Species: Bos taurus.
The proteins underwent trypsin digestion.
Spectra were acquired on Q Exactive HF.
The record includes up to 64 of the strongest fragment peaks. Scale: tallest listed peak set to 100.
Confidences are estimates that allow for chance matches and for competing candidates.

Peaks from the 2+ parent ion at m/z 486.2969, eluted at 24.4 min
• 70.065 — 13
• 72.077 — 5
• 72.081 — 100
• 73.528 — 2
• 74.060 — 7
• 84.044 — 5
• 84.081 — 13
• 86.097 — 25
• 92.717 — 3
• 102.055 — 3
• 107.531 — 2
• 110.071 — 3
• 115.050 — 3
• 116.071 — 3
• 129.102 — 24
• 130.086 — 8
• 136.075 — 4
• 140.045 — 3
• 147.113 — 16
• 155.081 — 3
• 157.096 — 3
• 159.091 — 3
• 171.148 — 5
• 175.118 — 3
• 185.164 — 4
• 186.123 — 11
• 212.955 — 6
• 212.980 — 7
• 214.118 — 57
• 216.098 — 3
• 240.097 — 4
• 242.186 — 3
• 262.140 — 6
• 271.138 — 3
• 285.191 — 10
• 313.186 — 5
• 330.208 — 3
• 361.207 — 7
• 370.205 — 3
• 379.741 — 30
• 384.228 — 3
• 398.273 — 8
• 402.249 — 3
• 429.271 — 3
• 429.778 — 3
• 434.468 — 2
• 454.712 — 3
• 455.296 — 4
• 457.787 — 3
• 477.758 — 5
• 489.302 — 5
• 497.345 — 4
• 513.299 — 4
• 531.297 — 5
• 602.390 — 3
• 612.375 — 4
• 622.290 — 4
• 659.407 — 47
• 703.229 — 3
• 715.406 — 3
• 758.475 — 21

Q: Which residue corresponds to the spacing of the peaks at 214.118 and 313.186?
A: Gap 99.068: valine (V), residue mass 99.068.

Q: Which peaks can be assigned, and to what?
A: 72.081 imm V | 84.081 imm K-NH3 | 86.097 imm L/I | 115.050 b2+ | 129.102 y1-H2O+ | 130.086 y1-NH3+ | 147.113 y1+ | 157.096 int. GV | 186.123 a3+ | 214.118 b3+ | 242.186 int. IK | 262.140 y2+ | 285.191 a4+ | 313.186 b4+ | 330.208 y6++ | 361.207 y3+ | 370.205 b5+ | 379.741 y7++ | 398.273 int. VGIK | 429.271 y8++ | 457.787 y9++ | 489.302 y4+ | 602.390 y5+ | 659.407 y6+ | 758.475 y7+

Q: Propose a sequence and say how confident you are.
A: GGVVGIKVDK
Probability: 99%

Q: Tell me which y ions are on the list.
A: y1, y2, y3, y4, y5, y6, y7, y8 and y9.

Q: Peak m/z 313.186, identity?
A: The peak at m/z 313.186 comes from b4+, that is, the first 4 residues (GGVV), charge 1+.

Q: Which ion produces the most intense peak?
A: That peak, m/z 72.081, is imm V: the immonium ion of valine.